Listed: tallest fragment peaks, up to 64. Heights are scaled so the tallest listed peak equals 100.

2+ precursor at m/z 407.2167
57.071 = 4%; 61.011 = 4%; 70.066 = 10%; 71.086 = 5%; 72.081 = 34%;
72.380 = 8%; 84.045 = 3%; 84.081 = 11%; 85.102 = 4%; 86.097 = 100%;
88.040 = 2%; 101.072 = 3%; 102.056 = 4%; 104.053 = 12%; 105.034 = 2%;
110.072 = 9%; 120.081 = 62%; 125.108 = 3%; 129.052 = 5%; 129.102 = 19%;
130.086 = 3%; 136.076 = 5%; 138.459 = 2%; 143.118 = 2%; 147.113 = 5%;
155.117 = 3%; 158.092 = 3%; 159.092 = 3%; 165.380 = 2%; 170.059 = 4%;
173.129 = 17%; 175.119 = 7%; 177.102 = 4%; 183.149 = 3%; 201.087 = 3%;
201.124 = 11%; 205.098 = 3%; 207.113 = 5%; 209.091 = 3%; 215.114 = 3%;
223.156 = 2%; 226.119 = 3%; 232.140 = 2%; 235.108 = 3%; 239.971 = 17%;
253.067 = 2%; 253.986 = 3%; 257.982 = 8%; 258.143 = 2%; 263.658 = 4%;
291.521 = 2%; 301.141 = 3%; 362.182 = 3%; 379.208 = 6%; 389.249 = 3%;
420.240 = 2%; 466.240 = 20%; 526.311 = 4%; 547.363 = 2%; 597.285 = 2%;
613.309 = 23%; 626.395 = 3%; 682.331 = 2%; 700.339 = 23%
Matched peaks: 175.119 y1 +R, 232.140 y2 +G, 379.208 y3 +F, 466.240 y4 +S, 613.309 y5 +F, 700.339 y6 +S, 201.124 b2 +LS, 158.092 y1-NH3, 215.114 y2-NH3, 362.182 y3-NH3, 682.331 y6-H2O, 173.129 a2, 177.102 internal FG-CO, 205.098 internal FG, 207.113 internal SF-CO, 235.108 internal SF, 86.097 immonium L/I, 120.081 immonium F
Best hit: LSFSFGR (99%)
Mods: none
Monoisotopic mass: 812.4181 Da
Precursor mass error: +0.9 ppm
Precursor neutral mass: 812.419 Da
Stretches of unproven order: none

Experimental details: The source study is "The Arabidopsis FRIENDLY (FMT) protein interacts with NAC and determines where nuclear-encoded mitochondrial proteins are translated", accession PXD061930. Sampled organism(s): Arabidopsis thaliana. The study asks which proteins are near the Arabidopsis FRIENDLY (FMT) protein during translation, using TurboID proximity labelling. Seedlings expressing Turbo-FMT or the Turbo-YFP control were labelled with biotin, with or without prior cycloheximide to block translation. Biotinylated proteins were purified and identified by LC-MS/MS. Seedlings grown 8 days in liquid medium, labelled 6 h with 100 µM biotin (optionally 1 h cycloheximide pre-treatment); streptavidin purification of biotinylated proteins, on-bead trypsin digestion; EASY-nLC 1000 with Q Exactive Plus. Sample conditions: material: seedlings; time: 8 days growth, 6 h biotin labelling; medium: liquid medium; extract: streptavidin-purified biotinylated proteins, on-bead trypsin digest. enzyme=trypsin. These spectra were measured on Q Exactive Plus.